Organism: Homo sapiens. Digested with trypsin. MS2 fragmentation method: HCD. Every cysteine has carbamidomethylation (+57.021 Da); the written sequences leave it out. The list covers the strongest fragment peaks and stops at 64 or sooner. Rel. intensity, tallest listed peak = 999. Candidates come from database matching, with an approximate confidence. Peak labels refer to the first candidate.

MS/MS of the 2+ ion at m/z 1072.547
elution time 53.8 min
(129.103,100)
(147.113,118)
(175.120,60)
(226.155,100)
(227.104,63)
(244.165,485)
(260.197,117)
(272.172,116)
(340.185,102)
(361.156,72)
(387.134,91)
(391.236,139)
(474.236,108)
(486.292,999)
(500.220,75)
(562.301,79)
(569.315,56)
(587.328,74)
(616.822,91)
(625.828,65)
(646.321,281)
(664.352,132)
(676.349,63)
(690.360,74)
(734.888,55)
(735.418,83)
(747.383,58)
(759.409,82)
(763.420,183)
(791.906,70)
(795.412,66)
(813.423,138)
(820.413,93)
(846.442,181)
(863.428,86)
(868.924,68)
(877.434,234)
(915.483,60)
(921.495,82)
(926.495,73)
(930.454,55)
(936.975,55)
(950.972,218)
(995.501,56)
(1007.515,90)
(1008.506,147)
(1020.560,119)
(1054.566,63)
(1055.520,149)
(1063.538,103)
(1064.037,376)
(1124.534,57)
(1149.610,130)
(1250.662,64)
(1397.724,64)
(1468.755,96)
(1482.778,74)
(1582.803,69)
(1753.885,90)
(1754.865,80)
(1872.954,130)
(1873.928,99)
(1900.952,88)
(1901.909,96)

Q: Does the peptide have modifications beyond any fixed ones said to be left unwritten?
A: No modifications to list.

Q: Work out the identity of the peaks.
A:
* 147.113 = y(1) +K
* 244.165 = y(2) +P
* 391.236 = y(3) +F
* 562.301 = y(5) +GN
* 676.349 = y(6) +N
* 747.383 = y(7) +A
* 995.501 = y(9) +TF
* 1124.534 = y(10) +E
* 664.352 = b(5)
* 763.420 = b(6) +V
* 921.495 = b(8) +SA
* 1020.560 = b(9) +V
* 1149.610 = b(10) +E
* 1250.662 = b(11) +T
* 625.828 = b(11)^2+
* 1397.724 = b(12) +F
* 1468.755 = b(13) +A
* 734.888 = b(13)^2+
* 1582.803 = b(14) +N
* 791.906 = b(14)^2+
* 820.413 = b(15)^2+ +G
* 1753.885 = b(16) +N
* 877.434 = b(16)^2+
* 1900.952 = b(17) +F
* 950.972 = b(17)^2+
* 129.103 = y(1)-H2O
* 226.155 = y(2)-H2O
* 616.822 = b(11)-H2O^2+
* 690.360 = b(12)-H2O^2+
* 868.924 = b(16)-NH3^2+
* 1872.954 = a(17)
* 1063.538 = parent-H2O^2+
* 1064.037 = parent-NH3^2+

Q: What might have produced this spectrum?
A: REQLHVSAVETFANGNFPK
Conf.: very high

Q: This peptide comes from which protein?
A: Tetratricopeptide repeat protein 38 (TTC38, Q5R3I4), residues 108 to 126.

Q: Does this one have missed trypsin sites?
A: The sequence shows 1: after R1.

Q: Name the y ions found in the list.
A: y1, y2, y3, y5, y6, y7, y9 and y10.